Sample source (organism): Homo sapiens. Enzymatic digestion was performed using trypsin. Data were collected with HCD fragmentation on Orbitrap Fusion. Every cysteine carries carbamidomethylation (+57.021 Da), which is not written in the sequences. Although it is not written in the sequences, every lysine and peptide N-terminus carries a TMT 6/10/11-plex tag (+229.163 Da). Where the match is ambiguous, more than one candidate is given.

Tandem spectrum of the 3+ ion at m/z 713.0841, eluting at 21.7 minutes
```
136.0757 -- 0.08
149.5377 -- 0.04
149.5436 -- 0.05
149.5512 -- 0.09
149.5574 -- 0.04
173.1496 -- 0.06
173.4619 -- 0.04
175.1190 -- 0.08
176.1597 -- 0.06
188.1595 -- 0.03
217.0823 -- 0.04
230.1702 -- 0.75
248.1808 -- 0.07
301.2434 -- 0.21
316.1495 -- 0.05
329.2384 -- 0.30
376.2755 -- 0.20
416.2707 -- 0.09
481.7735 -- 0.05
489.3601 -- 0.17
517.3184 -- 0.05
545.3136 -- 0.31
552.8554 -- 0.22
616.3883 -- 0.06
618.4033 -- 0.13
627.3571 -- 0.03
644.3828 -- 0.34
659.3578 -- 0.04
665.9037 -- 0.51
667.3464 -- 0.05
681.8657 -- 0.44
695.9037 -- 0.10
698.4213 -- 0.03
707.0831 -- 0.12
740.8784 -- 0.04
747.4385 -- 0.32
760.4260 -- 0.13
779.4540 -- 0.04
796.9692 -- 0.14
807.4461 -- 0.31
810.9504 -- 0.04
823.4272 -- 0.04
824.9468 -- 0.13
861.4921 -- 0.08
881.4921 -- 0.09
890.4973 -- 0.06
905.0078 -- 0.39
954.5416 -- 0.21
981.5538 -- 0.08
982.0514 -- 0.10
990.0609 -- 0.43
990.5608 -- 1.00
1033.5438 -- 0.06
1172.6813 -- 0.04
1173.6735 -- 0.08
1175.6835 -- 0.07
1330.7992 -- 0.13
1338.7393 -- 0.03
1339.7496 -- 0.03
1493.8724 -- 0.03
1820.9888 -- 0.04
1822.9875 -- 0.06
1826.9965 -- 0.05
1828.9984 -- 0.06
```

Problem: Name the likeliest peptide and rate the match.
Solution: VSEVYPEKEELK (confident)

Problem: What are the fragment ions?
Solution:
  376.2755 y1+
  489.3601 y2+
  618.4033 y3+
  552.8554 y5++
  1330.7992 y7+
  665.9037 y7++
  1493.8724 y8+
  796.9692 y9++
  861.4921 y10++
  905.0078 y11++
  329.2384 b1+
  416.2707 b2+
  545.3136 b3+
  644.3828 b4+
  807.4461 b5+
  1033.5438 b7+
  695.9037 b8++
  760.4260 b9++
  824.9468 b10++
  881.4921 b11++
  301.2434 a1+
  517.3184 a3+
  616.3883 a4+
  779.4540 a5+
  707.0831 parent-H2O+++
  217.0823 internal SE
  316.1495 internal SEV
  136.0757 Y immonium
  230.1702 whole tag

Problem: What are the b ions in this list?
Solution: b1, b2, b3, b4, b5, b7, b8, b9, b10 and b11.

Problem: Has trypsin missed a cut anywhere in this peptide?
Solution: Cleavage was missed after K8, for a total of 1.